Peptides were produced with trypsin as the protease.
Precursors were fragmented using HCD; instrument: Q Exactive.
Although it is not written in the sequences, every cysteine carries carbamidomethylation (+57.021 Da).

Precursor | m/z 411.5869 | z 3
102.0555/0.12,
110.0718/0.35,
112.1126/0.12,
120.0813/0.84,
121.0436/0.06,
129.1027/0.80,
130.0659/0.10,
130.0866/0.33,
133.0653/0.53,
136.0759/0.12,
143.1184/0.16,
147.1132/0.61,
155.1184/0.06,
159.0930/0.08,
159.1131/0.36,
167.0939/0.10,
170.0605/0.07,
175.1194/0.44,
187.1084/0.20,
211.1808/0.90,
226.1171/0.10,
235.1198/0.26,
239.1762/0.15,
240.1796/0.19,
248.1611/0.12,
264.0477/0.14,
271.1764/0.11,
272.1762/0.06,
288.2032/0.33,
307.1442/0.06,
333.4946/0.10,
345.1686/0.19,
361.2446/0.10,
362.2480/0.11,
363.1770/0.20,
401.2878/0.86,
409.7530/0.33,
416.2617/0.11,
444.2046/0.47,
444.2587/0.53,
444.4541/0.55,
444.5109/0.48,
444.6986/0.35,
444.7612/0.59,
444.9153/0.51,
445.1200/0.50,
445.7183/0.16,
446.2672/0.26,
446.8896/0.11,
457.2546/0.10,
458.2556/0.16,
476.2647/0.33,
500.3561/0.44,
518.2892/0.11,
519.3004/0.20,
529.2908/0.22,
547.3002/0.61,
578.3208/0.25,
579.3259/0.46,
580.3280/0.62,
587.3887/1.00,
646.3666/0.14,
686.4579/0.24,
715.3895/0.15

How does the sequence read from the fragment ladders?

The precursor, m/z 411.5869 with charge state 3+, has neutral mass 1231.739 Da.

y series (read from the C-terminus; start 19.018, water plus a proton):
y1 175.1194: +156.1016 = R
y2 288.2032: +113.0838 = L/I
y3 401.2878: +113.0846 = L/I
y4 500.3561: +99.0683 = V
y5 587.3887: +87.0326 = S
y6 686.4579: +99.0692 = V
How far from the last y ion to MH+? 546.29 = a gap, not read here

b series, reading in from the N-terminus, initial value a proton (1.007):
b2 235.1198: +234.1125 = possibly A + Y, or F + S, or H + P (order not shown)
b3 363.1770: +128.0572 = Q
b4 476.2647: +113.0877 = L/I
b5 547.3002: +71.0355 = A
b6 646.3666: +99.0664 = V

That gives <234.1125>QLAVSVLLR; these steps do not settle the rest. L = Leu or Ile.

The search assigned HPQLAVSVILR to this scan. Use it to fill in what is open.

234.1125: HP, 234.112 by calculation
The peptide's calculated mass is 1231.740 Da.

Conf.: almost certain, 99%
Annotated peaks: {"175.1194": "y1", "288.2032": "y2", "401.2878": "y3", "500.3561": "y4", "587.3887": "y5", "686.4579": "y6", "235.1198": "b2", "363.1770": "b3", "476.2647": "b4", "547.3002": "b5", "646.3666": "b6", "271.1764": "y2-NH3", "345.1686": "b3-H2O", "458.2556": "b4-H2O", "529.2908": "b5-H2O", "715.3895": "b7-H2O", "110.0718": "immonium H"}